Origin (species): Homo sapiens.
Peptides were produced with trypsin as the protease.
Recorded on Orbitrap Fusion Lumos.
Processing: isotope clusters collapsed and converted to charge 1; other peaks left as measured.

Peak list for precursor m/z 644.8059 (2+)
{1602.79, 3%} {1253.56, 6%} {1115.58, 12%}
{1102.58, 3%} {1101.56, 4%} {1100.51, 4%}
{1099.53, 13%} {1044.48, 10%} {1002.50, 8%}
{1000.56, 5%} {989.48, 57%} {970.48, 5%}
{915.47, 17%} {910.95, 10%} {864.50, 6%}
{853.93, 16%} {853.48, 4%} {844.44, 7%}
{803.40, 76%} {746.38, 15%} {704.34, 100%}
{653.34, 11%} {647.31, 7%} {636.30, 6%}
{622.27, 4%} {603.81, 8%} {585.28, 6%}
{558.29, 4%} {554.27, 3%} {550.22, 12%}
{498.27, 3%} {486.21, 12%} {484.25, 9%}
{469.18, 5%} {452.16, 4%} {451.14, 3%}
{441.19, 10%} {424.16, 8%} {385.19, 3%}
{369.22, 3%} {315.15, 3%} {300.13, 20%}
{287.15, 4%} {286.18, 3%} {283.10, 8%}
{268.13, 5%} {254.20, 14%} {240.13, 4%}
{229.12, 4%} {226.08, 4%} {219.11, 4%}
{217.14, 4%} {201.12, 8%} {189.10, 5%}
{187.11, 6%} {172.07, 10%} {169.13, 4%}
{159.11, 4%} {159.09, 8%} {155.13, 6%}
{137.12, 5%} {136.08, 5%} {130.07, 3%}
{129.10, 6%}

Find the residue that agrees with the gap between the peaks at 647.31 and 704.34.
A difference of 57.03 is observed; it matches glycine (G), residue mass 57.02.

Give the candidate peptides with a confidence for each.
#1 GNQWVGYDDVK(+8.01): confident, 99%

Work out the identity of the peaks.
136.08	Imm-Y
137.12	y1-18
155.13	y1
159.09	Imm-W
172.07	b2
254.20	y2
283.10	b3-17
287.15	QW-28 internal
300.13	b3
315.15	QW internal
369.22	y3
451.14	GYDD internal
469.18	b4-17
484.25	y4
486.21	b4
585.28	b5
636.30	precursor-17(2+)
647.31	y5
704.34	y6
803.40	y7
989.48	y8
1099.53	y9-18
1100.51	y9-17

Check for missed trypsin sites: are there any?
It has none.

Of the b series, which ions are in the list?
b2, b3, b4 and b5.

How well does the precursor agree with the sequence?
Error in ppm: -0.2 (calculated m/z 644.8060).